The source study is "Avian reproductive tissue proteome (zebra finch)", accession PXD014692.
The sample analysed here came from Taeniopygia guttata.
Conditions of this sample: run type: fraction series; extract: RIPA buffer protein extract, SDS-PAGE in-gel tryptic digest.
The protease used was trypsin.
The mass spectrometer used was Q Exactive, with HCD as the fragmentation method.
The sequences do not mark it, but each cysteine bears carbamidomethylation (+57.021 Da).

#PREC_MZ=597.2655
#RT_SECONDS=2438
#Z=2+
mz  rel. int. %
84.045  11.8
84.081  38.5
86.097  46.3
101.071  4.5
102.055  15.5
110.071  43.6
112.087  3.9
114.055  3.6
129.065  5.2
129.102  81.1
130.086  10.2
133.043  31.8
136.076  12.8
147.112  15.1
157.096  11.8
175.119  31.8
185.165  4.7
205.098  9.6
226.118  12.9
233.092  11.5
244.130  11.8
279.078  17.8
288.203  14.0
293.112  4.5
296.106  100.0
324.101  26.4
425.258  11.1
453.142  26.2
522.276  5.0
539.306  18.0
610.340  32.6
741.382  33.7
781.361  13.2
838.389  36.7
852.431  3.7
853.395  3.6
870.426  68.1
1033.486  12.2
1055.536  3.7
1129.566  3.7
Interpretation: CYEMANHLR
Reliability: very strong, 99%
Modifications: only the fixed ones | Theoretical neutral mass: 1192.5117 Da | Precursor mass error: +3.9 ppm | Matched intensity: 65% | Bonds covered: 8 of 8 | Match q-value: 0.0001 | Species: Taeniopygia guttata | Precursor neutral mass: 1192.516 Da | Stretches of unproven order: none
Fragment ions: 175.119 [y_1] | 288.203 [y_2] | 425.258 [y_3] | 539.306 [y_4] | 610.340 [y_5] | 741.382 [y_6] | 870.426 [y_7] | 1033.486 [y_8] | 324.101 [b_2] | 453.142 [b_3] | 522.276 [y_4-NH3] | 853.395 [y_7-NH3] | 133.043 [a_1] | 296.106 [a_2] | 293.112 [int YE] | 84.045 [immonium E-H2O] | 86.097 [immonium L/I] | 102.055 [immonium E] | 110.071 [immonium H] | 112.087 [immonium R-NH3] | 136.076 [immonium Y]